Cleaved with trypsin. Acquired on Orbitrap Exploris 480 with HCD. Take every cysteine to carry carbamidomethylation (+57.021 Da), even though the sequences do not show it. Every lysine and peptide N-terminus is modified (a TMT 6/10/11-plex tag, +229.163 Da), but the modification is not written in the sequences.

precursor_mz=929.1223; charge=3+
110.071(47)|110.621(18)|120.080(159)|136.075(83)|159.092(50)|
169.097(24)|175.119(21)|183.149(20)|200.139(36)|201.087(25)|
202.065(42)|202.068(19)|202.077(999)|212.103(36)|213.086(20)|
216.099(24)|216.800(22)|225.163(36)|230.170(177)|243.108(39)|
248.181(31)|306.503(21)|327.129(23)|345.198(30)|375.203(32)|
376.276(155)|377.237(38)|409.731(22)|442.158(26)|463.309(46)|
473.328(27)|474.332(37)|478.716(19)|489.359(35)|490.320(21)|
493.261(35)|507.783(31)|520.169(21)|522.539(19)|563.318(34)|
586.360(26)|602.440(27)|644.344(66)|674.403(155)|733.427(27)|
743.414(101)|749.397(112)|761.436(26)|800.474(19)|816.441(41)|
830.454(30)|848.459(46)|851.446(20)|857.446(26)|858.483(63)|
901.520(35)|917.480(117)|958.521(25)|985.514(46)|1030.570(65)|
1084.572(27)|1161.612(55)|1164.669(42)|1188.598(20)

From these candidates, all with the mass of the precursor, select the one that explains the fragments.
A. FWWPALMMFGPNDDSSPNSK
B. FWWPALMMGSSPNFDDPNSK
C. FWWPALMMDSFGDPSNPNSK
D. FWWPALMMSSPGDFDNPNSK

A

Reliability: almost certain, 99%
Peak labels: Imm-F = 120.080, Imm-W = 159.092, cleaved tag = 230.170, int PND = 327.129, y1 = 376.276, b1 = 377.237, int PNDD = 442.158, y2 = 463.309, b2 = 563.318, y4 = 674.403, b3 = 749.397, y5 = 761.436, y6-H2O = 830.454, y6 = 848.459, b5 = 917.480, b6 = 1030.570, b7 = 1161.612